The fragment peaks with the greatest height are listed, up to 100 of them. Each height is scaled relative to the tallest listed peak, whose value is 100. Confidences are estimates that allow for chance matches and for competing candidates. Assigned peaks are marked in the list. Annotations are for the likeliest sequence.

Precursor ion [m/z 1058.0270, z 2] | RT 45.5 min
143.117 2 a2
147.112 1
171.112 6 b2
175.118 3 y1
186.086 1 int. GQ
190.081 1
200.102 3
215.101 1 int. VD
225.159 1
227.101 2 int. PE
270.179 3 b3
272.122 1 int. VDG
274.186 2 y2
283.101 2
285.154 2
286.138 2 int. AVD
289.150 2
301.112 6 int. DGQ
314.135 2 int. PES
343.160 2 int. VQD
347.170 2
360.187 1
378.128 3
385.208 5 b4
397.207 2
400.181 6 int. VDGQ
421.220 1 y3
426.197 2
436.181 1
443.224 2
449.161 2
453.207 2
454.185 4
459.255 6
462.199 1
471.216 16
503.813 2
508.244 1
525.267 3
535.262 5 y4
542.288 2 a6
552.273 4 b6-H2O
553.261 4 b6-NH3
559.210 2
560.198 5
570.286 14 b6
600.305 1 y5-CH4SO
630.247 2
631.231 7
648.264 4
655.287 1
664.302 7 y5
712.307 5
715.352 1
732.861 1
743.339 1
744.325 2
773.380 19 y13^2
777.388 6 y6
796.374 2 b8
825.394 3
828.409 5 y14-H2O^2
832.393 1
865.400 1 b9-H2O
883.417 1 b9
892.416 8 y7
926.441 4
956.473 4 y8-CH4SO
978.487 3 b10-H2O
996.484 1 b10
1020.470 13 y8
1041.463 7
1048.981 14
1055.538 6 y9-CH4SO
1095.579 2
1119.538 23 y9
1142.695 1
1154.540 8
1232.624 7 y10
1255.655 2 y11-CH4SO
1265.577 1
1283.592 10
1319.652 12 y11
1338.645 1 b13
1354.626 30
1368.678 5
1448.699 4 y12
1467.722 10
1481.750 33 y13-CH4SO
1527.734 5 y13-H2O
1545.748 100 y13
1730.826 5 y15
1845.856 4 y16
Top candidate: VAVDGQPESIVQDIENM[+15.9949]VR
Confidence: 99%
Chemical formula: C88H147N25O33S
Calculated mass: 2114.0314 Da
Share of listed intensity explained: 65%
Neutral mass: 2114.039 Da
Residues whose order the peaks leave open: V1-A2, G5-Q6

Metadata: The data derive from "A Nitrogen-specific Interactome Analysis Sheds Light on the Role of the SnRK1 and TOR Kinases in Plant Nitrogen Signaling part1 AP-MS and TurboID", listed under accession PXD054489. Sample species: Arabidopsis thaliana. The digest was prepared with trypsin. Acquisition was done on Q Exactive.